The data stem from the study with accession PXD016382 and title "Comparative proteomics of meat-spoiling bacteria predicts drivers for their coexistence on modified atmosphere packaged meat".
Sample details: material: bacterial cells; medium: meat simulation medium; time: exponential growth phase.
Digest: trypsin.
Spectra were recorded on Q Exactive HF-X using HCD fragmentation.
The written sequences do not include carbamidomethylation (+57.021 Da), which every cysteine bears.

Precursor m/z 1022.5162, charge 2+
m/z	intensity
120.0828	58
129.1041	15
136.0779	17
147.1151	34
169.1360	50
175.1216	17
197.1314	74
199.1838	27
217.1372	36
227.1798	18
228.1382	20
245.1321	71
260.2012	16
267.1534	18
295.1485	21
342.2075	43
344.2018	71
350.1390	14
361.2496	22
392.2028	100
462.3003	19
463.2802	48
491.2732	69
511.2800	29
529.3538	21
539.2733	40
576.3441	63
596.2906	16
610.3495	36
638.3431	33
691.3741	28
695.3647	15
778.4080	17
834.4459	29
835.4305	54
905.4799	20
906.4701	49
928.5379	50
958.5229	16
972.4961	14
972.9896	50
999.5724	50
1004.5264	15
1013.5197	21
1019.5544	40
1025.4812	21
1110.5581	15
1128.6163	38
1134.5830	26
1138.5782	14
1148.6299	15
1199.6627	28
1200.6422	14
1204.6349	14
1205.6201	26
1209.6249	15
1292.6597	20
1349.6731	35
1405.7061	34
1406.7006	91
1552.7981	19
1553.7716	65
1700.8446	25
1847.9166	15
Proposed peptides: {"VPFFFGGSADLAGSN[+0.9840]NTTIK": "95%"}
Mods: deamidation on N15
Mass error: +11.2 ppm
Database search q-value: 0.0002
Measured neutral mass: 2043.018 Da
Labelled peaks:
120.0828	58	immonium F
129.1041	15	y1-H2O+
136.0779	17	unassigned
147.1151	34	y1+
169.1360	50	a2+
175.1216	17	unassigned
197.1314	74	b2+
199.1838	27	unassigned
217.1372	36	int PF-CO
227.1798	18	unassigned
228.1382	20	unassigned
245.1321	71	int PF
260.2012	16	y2+
267.1534	18	int FF-CO
295.1485	21	int FF
342.2075	43	unassigned
344.2018	71	b3+
350.1390	14	unassigned
361.2496	22	y3+
392.2028	100	int PFF
462.3003	19	y4+
463.2802	48	a4+
491.2732	69	b4+
511.2800	29	unassigned
529.3538	21	unassigned
539.2733	40	int PFFF
576.3441	63	y5+
596.2906	16	unassigned
610.3495	36	a5+
638.3431	33	b5+
691.3741	28	y6+
695.3647	15	b6+
778.4080	17	y7+
834.4459	29	unassigned
835.4305	54	y8+
905.4799	20	unassigned
906.4701	49	y9+
928.5379	50	unassigned
958.5229	16	unassigned
972.4961	14	unassigned
972.9896	50	y19++
999.5724	50	unassigned
1004.5264	15	unassigned
1013.5197	21	precursor-H2O++
1019.5544	40	y10+
1025.4812	21	b10+
1110.5581	15	unassigned
1128.6163	38	unassigned
1134.5830	26	y11+
1138.5782	14	b11+
1148.6299	15	unassigned
1199.6627	28	unassigned
1200.6422	14	unassigned
1204.6349	14	unassigned
1205.6201	26	y12+
1209.6249	15	b12+
1292.6597	20	y13+
1349.6731	35	y14+
1405.7061	34	unassigned
1406.7006	91	y15+
1552.7981	19	unassigned
1553.7716	65	y16+
1700.8446	25	y17+
1847.9166	15	y18+